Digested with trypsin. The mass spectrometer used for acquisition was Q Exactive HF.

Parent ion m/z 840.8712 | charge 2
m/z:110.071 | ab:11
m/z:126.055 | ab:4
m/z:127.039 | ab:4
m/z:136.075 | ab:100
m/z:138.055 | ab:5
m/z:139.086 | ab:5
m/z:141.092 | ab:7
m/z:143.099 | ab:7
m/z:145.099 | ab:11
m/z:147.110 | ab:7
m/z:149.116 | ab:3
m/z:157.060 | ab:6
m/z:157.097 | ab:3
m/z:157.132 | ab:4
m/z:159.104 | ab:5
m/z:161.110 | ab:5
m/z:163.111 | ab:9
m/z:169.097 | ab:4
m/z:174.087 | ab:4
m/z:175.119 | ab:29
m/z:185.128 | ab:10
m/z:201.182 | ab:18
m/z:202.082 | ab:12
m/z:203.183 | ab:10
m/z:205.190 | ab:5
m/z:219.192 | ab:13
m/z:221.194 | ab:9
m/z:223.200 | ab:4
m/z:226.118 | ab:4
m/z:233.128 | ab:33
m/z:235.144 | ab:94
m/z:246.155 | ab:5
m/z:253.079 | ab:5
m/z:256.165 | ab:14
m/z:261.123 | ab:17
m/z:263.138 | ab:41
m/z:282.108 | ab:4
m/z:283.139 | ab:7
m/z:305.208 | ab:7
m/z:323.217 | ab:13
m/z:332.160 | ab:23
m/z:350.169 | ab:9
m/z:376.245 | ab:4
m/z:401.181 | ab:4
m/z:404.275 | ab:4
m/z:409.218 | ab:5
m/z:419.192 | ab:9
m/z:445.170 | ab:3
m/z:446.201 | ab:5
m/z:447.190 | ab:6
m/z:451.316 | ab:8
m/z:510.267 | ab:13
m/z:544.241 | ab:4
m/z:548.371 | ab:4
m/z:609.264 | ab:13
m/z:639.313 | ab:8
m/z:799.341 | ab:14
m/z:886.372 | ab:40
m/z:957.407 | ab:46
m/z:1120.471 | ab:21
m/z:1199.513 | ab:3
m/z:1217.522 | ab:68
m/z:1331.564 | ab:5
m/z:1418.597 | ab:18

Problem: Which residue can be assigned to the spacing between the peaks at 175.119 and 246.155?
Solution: It works out to 71.036, which fits alanine (A) (residue mass 71.037).

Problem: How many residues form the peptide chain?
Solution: 14 residues long.

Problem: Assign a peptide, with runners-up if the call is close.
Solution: YVSNPYASC[+57.0215]ETYAR
Probability correct: 99%

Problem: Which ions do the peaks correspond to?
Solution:
  136.075 Y immonium
  174.087 internal SN-28
  175.119 y1
  202.082 internal SN
  233.128 internal PY-28
  235.144 a2
  246.155 y2
  261.123 internal PY
  263.138 b2
  332.160 b3-18
  350.169 b3
  409.218 y3
  419.192 internal PYAS
  446.201 b4-18
  447.190 b4-17
  510.267 y4
  544.241 b5-17
  609.264 y10^2+
  639.313 y5
  799.341 y6
  886.372 y7
  957.407 y8
  1120.471 y9
  1199.513 y10-18
  1217.522 y10
  1331.564 y11
  1418.597 y12

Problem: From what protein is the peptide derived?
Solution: lysozyme (C7M84_005192, Q20AT0), residues 92 to 105.

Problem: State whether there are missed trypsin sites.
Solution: Missed sites: 0.

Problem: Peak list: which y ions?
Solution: y1, y2, y3, y4, y5, y6, y7, y8, y9, y10, y11 and y12.